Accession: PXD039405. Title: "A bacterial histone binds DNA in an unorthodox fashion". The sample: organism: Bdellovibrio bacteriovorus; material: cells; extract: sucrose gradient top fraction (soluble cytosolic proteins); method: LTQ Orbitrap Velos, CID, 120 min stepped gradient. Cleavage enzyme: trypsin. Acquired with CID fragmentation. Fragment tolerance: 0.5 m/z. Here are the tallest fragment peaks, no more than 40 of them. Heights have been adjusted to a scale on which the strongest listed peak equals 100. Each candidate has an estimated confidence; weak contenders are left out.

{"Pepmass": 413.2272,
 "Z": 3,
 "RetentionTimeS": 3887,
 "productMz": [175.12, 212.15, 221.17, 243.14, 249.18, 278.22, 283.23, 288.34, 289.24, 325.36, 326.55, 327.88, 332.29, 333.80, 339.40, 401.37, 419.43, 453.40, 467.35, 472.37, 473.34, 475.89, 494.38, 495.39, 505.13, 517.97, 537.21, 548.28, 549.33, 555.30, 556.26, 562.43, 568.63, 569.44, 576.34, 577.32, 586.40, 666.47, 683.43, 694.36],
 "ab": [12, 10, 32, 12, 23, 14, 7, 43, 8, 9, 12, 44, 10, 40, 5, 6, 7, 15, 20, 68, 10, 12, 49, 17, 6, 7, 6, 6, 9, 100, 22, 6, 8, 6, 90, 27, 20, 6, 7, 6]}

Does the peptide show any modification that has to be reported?
No, none.

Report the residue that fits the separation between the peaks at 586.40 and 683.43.
Subtraction gives 97.03, which matches the residue mass of proline (P) (97.05).

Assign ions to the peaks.
175.12 (y1), 288.34 (y2), 401.37 (y3), 472.37 (y4), 586.40 (y5), 683.43 (y6), 555.30 (b5), 278.22 (b5^2), 326.55 (b6^2), 419.43 (b8^2), 475.89 (b9^2), 666.47 (y6-NH3), 537.21 (b5-H2O), 473.34 (y4 M+1), 556.26 (b5 M+1)

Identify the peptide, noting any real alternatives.
GREPDPNALLR
Probability correct: 0.99

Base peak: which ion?
The ion b5 accounts for m/z 555.30: the first 5 residues (GREPD), charge 1+.

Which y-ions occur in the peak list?
y1, y2, y3, y4, y5 and y6.

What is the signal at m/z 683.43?
m/z 683.43, ion y6, the last 6 residues (PNALLR), charge 1+.

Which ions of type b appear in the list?
b5, b6, b8 and b9.